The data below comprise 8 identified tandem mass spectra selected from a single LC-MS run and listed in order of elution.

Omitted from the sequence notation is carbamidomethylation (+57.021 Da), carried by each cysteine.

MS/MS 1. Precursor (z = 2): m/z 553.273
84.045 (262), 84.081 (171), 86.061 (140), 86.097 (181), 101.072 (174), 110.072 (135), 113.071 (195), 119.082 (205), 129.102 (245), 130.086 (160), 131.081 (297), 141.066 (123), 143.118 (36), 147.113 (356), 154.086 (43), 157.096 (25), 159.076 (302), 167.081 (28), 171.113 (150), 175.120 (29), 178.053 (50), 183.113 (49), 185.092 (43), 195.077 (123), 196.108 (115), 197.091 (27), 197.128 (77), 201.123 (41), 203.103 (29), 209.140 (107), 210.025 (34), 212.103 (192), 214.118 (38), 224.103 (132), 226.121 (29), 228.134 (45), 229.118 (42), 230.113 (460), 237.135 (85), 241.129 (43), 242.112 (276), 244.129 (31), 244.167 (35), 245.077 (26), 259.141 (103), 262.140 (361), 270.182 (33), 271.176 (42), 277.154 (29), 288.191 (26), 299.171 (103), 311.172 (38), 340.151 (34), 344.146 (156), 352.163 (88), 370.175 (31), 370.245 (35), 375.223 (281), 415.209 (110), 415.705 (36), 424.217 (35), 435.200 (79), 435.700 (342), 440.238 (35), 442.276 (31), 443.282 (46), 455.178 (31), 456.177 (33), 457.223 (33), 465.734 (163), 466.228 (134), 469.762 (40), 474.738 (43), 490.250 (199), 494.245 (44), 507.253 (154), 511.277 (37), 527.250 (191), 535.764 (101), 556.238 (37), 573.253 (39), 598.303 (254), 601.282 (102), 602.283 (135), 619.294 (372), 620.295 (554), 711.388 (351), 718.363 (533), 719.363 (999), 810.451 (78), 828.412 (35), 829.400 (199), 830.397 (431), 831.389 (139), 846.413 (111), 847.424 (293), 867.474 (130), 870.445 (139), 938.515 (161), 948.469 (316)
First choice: GTTQVEDLDK [firm, 99%]
Elemental formula: C45H76N12O20
Annotation: y6 718.363, y5 619.294, y2 262.140, y1 147.113, b2 159.076, a2 131.081, y3 375.223, b3-H2O 242.112, immonium E-H2O 84.045, y1-H2O 129.102, y7-NH3 829.400, y4 490.250, immonium L/I 86.097, immonium Q 101.072, immonium K-NH3 84.081, y1-NH3 130.086, int. VED 344.146, b2-H2O 141.066, y7 846.413, y5-H2O 601.282, y7-H2O 828.412, b4-H2O 370.175, y2-H2O 244.129

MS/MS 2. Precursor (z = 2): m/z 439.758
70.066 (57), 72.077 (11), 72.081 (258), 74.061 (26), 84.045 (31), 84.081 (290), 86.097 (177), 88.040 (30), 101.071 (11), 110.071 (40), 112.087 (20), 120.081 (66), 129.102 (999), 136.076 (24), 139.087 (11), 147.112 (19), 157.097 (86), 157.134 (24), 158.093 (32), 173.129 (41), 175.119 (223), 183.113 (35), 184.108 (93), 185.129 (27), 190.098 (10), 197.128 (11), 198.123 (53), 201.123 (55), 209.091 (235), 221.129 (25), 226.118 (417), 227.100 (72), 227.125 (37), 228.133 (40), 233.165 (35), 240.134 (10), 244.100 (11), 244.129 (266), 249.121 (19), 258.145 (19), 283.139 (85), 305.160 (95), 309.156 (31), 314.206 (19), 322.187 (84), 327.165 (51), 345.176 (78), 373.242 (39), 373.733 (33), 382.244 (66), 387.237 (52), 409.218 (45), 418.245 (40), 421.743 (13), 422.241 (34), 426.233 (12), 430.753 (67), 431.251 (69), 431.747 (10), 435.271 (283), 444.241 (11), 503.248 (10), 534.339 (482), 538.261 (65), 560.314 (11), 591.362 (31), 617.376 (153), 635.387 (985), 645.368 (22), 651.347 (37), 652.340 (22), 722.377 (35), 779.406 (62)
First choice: DKTVIFR [firm, 99%]
Elemental formula: C40H67N11O11
Annotation: y5 635.387, y4 534.339, b2-H2O 226.118, immonium K-NH3 84.081, y3 435.271, b2 244.129, immonium V 72.081, y1 175.119, immonium L/I 86.097, y5-H2O 617.376, y2-NH3 305.160, y2 322.187, b3 345.176, b2-NH3 227.100, p-H2O 2+ iso1 431.251, p-H2O 2+ 430.753, y6 2+ 382.244, immonium F 120.081, int. TV 201.123, b3-H2O 327.165, int. TV-CO 173.129, y3-NH3 418.245, y6-H2O 2+ 373.242, int. TV-H2O 183.113, y6-NH3 2+ 373.733, y1-NH3 158.093, a1 88.040, immonium T 74.061, immonium R-NH3 112.087, int. TVI 314.206, b4-H2O 426.233, b4 444.241
Probable co-eluting peptide: VGAIEYAR (2+, m/z 439.74): b2 157.097, b3 228.133, y3 409.218, y4 538.261, y5 651.347, y6 722.377, y7 779.406

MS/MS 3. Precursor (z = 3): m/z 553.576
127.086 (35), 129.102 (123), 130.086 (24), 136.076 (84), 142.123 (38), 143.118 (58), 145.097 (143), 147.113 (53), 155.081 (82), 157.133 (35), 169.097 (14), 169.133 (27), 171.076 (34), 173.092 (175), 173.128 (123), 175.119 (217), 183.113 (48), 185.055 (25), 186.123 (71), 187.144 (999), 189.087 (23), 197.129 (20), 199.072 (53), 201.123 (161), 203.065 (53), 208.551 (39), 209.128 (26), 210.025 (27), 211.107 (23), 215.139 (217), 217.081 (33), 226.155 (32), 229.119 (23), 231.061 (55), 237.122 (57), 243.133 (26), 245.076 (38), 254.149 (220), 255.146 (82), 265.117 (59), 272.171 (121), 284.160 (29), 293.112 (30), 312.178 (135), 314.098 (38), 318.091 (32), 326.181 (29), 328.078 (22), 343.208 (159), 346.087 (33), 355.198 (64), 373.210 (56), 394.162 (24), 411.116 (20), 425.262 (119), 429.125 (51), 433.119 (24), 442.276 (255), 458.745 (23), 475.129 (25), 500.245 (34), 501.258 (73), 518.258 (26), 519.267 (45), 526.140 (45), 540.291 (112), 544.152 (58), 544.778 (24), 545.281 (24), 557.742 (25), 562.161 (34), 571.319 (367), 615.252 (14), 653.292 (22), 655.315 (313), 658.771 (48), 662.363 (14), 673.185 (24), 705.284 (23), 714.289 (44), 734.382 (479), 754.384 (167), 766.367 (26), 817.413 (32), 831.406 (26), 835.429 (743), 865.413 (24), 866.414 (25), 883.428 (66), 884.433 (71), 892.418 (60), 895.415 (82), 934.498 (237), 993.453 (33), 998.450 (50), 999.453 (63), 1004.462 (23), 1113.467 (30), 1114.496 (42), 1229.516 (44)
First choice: TLESDDDEVDDIHR [firm, 99%]
Elemental formula: C66H103N19O31
Annotation: a2 187.144, y5 655.315, y1 175.119, b2 215.139, y6 754.384, y2 312.178, y3 425.262, y4 540.291, y7 iso1 884.433, y7 883.428, y8 998.450, int. DDD 346.087, int. SDD 318.091, y7-H2O iso1 866.414, int. DDDE 475.129, int. SDDD 433.119, y7-H2O 865.413, b2-H2O 197.129
Probable co-eluting peptide: ATVTYEVAPR (2+, m/z 553.80): b2 173.092, y2 272.171, y3 343.208, b4 373.210, y4 442.276, y5 571.319, y6 734.382, y7 835.429, y8 934.498

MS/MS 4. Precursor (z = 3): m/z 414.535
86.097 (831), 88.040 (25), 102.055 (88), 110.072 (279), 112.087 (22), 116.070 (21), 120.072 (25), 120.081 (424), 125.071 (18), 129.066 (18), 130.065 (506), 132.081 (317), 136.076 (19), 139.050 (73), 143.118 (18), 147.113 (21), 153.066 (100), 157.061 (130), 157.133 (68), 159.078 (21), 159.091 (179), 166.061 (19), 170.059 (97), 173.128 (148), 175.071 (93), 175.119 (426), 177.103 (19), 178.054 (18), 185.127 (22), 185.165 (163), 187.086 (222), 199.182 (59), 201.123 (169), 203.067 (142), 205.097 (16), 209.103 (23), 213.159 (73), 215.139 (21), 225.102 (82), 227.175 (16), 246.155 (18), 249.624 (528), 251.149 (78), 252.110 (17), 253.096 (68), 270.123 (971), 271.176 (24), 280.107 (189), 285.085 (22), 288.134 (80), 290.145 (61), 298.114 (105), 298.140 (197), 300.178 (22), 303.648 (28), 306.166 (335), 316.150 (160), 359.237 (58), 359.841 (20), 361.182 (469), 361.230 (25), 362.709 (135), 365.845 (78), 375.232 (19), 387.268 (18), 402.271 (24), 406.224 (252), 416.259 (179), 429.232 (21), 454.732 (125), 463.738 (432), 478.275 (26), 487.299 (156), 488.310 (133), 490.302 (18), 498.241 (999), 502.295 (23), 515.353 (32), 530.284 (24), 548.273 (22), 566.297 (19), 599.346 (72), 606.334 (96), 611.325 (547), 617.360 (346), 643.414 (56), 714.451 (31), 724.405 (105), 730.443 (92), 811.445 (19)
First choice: EWDSLLHADR [firm, 99%]
Elemental formula: C54H80N16O18
Annotation: y4 498.241, immonium L/I 86.097, y5 611.325, y4 2+ 249.624, y3 361.182, y8 2+ 463.738, y1 175.119, y5 2+ 306.166, immonium H 110.072, y7 2+ 406.224, int. DSL-H2O 298.140, immonium W 159.091, int. SL 201.123, int. DSL 316.150, int. SL-CO 173.128, int. DS 203.067, y6 2+ 362.709, y8-H2O 2+ 454.732, y6 724.405, int. DS-CO 175.071, a1 102.055, a2 288.134, int. LH 251.149, y2 290.145, int. LL-CO 199.182, immonium D 88.040, int. HA 209.103, immonium R-NH3 112.087, int. DSLL 429.232, y7 811.445, int. LL 227.175

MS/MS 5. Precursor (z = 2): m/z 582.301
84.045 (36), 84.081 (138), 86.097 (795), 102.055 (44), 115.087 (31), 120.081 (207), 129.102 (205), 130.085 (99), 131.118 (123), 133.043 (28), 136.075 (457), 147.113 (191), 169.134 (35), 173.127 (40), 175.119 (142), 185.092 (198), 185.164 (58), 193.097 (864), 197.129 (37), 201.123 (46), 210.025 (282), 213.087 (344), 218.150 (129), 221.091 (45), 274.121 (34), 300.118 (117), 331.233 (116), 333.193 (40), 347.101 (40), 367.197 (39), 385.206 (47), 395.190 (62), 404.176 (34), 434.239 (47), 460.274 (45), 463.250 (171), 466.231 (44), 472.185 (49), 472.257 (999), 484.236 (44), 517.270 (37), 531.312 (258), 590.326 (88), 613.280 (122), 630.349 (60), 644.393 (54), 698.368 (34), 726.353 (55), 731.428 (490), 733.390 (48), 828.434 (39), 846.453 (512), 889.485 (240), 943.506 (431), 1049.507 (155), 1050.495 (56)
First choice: GYPDSLAELAK [firm, 99%]
Elemental formula: C52H82N12O18
Annotation: y9 2+ 472.257, a2 193.097, immonium L/I 86.097, y8 846.453, y7 731.428, immonium Y 136.075, y9 943.506, int. PD 213.087, y5 531.312, y1-H2O 129.102, int. PD-CO 185.092, y1 147.113, y9-H2O 2+ 463.250, immonium K-NH3 84.081, y2 218.150, int. PDSLAE 613.280, int. PDS 300.118, y3 331.233, y1-NH3 130.085, y6 644.393, int. AELA 385.206, y2-NH3 201.123, b2 221.091, y4 460.274, immonium E 102.055, int. PDSLA 484.236, y8-H2O 828.434, immonium E-H2O 84.045

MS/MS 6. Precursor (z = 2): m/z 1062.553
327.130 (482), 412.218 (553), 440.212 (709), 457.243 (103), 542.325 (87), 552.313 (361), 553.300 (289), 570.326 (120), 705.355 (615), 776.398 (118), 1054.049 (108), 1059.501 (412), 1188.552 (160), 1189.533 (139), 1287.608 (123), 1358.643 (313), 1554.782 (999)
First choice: QGTGLLPVAVEGPEAPGFADAK [good, 90%]
Elemental formula: C95H150N24O31
Annotation: y16 1554.782, b5-NH3 440.212, y7 705.355, b4-NH3 327.130, y11 1059.501, b6-H2O 552.313, y14 1358.643, b6-NH3 553.300, y12 1188.552, y13 1287.608, b6 570.326, y8 776.398, p-NH3 2+ 1054.049, b5 457.243, a6 542.325

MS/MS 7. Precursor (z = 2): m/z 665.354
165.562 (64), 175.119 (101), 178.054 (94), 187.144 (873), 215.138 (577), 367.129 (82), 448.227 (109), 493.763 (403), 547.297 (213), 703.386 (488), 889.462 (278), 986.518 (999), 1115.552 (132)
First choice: TLEPWGVVSWR [firm, 99%]
Elemental formula: C63H92N16O16
Annotation: y8 986.518, a2 187.144, b2 215.138, y6 703.386, y8 2+ 493.763, y7 889.462, y4 547.297, y9 1115.552, y3 448.227, y1 175.119

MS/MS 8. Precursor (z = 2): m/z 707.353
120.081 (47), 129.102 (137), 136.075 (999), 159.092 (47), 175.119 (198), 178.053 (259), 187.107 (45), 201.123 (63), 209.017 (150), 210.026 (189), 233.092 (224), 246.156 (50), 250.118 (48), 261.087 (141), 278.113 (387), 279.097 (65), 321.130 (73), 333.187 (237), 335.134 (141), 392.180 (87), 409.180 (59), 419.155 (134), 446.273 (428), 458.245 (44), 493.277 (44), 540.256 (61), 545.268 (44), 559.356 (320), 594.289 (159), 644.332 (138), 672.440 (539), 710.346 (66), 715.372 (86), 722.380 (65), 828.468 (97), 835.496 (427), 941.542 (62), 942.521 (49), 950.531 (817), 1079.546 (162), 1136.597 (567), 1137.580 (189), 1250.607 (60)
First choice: YNGEDYLILSAR [firm, 99%]
Elemental formula: C63H96N16O21
Annotation: immonium Y 136.075, y8 950.531, y10 1136.597, y6 672.440, y4 446.273, y7 835.496, b2 278.113, y5 559.356, y3 333.187, y1 175.119, b3 335.134, b2-NH3 261.087, int. DYL 392.180, int. DY 279.097, int. LS 201.123, y2 246.156, a2 250.118
Probable co-eluting peptide: LHATTADPSNAVLIAVSPGER (3+, m/z 707.04): y5 545.268, y6 644.332, b7 710.346, y7 715.372, y9 941.542

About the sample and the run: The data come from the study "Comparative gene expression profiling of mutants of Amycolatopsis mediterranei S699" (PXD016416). The sample was sourced from Amycolatopsis mediterranei S699. Sample conditions: material: cells. Enzyme: trypsin. Instrument | Q Exactive.